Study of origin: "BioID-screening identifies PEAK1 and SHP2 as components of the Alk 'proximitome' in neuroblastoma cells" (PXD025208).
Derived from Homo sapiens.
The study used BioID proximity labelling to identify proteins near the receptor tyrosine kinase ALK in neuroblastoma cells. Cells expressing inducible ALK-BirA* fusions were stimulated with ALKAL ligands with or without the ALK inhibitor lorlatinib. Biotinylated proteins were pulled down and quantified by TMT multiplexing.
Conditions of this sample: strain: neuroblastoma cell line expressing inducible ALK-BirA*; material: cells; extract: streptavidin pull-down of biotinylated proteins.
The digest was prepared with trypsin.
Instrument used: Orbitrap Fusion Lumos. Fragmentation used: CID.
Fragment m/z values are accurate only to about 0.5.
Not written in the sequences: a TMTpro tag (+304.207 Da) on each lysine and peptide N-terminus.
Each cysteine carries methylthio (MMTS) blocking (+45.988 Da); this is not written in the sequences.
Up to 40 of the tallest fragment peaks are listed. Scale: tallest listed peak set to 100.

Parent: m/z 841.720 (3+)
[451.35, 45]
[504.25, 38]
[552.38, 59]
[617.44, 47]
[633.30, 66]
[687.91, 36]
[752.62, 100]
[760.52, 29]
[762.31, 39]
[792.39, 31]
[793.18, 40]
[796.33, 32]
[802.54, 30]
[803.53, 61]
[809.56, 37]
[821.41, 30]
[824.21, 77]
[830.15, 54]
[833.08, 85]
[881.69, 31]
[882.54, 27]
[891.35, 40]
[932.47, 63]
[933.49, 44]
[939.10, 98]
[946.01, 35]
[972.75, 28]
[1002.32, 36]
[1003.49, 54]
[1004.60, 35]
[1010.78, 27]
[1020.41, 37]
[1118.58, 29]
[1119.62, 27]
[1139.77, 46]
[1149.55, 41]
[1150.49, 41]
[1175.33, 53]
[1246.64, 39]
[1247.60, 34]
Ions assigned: 504.25 = y4; 617.44 = b3; 633.30 = y5; 687.91 = b9++; 752.62 = b10++; 760.52 = y12++; 762.31 = y6; 796.33 = y13++; 803.53 = b4; 881.69 = b12++; 891.35 = y7; 932.47 = b5; 933.49 = b5 isotope; 946.01 = b13++; 1003.49 = b6; 1004.60 = b6 isotope; 1010.78 = b14++; 1020.41 = y8; 1118.58 = b7; 1139.77 = b16++; 1149.55 = y9; 1175.33 = b17++; 1246.64 = b8; 1247.60 = b8 isotope
What it could be:
- LQAWEADQQEEEEEEEAR (0.99)
Modified residues: only the fixed ones
Formula: C99[13C]7H160N26[15N]2O43
Protein's organism: Homo sapiens
Neutral mass: 2522.138 Da
Stretches of unproven order: L1-A3